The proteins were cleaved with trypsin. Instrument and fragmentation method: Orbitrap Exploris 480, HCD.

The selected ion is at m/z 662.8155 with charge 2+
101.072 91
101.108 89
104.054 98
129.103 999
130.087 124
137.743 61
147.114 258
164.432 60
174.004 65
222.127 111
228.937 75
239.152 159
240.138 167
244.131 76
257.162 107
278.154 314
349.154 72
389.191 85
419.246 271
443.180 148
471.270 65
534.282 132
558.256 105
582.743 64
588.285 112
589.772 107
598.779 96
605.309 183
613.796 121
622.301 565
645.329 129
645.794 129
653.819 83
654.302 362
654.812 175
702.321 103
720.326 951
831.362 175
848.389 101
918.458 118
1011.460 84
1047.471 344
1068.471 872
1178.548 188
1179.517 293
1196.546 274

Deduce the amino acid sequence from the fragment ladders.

For precursor m/z 662.8155 and charge 2+: neutral mass 1323.616 Da.

y ladder as read from the C-terminus, with water plus a proton (19.018) as the base:
y1 147.114: +128.096 = K
y2 278.154: +131.040 = M
y? 720.326: +442.172 = a gap (residues unknown)
y? 848.389: +128.063 = Q
y? 1011.460: +163.071 = Y
y? 1068.471: +57.011 = G
y? 1196.546: +128.075 = Q
Last y ion to whole peptide (MH+): 128.08 = K

b series, read from the N-terminus, beginning at a proton (1.007):
b2 257.162: +256.155 = a gap that fits K + Q (order open)
b? 605.309: +348.147 = a gap (residues unknown)
b? 1047.471: +442.162 = a gap (residues unknown)
From the last b ion to the whole peptide (MH+ - H2O): 259.14 = a gap that fits K + M (order open)

Combined: KQGYQ<442.162>MK. These steps give only the mass of each gap.

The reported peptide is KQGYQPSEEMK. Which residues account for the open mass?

PSEE weighs 442.170, for the gap of 442.162.
The whole peptide comes to 1323.613 Da, against 1323.616 measured.

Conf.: 0.99
Annotated peaks: 129.103 -> y1-H2O; 720.326 -> y6; 1068.471 -> y9; 654.302 -> precursor-NH3++; 1047.471 -> b9; 278.154 -> y2; 1179.517 -> y10-NH3; 1196.546 -> y10; 147.114 -> y1; 605.309 -> b5; 831.362 -> y7-NH3; 240.138 -> b2-NH3; 239.152 -> b2-H2O; 443.180 -> internal PSEE; 130.087 -> y1-NH3; 588.285 -> b5-NH3; 257.162 -> b2; 589.772 -> b10++; 702.321 -> y6-H2O; 848.389 -> y7; 104.054 -> imm M; 598.779 -> y10++; 101.072 -> imm Q; 101.108 -> a1; 389.191 -> y3-H2O; 1011.460 -> y8; 653.819 -> precursor-H2O++; 349.154 -> internal QGY